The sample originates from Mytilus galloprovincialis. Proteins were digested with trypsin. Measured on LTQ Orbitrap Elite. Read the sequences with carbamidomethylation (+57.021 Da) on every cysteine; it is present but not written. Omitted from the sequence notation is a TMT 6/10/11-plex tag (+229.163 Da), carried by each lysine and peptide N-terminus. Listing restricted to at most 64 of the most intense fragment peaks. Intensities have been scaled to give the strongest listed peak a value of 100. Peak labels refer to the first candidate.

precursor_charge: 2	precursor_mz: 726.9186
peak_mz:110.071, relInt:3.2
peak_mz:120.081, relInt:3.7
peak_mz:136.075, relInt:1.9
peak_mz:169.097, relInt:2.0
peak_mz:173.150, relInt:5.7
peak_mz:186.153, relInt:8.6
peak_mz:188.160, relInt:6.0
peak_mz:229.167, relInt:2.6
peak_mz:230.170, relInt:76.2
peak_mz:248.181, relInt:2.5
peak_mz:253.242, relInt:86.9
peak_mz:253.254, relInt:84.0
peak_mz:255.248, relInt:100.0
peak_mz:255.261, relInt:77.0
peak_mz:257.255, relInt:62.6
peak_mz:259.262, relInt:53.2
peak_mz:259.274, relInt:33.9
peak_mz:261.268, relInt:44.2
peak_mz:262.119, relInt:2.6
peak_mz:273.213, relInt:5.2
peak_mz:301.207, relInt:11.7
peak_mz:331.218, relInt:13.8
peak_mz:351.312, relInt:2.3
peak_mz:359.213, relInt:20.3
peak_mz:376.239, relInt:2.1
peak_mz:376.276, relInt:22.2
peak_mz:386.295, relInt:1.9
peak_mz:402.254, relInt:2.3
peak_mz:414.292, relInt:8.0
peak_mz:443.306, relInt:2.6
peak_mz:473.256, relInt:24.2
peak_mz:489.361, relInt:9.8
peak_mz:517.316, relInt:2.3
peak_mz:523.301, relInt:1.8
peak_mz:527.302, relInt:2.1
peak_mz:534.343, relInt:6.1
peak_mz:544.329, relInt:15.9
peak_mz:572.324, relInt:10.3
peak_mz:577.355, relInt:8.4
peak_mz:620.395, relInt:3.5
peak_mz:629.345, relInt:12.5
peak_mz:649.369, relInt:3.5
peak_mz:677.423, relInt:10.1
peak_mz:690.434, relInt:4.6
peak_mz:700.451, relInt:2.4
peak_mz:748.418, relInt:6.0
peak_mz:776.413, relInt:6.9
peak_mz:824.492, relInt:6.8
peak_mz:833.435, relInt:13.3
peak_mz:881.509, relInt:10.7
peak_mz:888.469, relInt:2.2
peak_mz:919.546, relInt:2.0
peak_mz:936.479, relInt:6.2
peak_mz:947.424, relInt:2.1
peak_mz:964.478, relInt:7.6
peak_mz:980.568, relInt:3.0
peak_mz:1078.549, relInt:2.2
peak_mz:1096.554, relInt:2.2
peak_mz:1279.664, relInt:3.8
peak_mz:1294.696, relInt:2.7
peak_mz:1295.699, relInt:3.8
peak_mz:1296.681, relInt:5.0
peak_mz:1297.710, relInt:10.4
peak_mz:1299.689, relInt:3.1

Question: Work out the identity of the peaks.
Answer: 376.276 [y1 +K], 489.361 [y2 +L], 620.395 [y3 +M], 677.423 [y4 +G], 824.492 [y5 +F], 881.509 [y6 +G], 359.213 [b1 +E], 473.256 [b2 +N], 572.324 [b3 +V], 629.345 [b4 +G], 776.413 [b5 +F], 833.435 [b6 +G], 964.478 [b7 +M], 331.218 [a1], 544.329 [a3], 748.418 [a5], 936.479 [a7], 262.119 [GFG internal], 120.081 [F immonium], 230.170 [cleaved tag]

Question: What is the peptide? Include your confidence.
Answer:
1) ENVGFGMLK	0.99
Apparently also in the isolation window: AIYIIDGTK [z=2] - 414.292 [b2], 534.343 [y3], 577.355 [b3], 649.369 [y4], 690.434 [b4]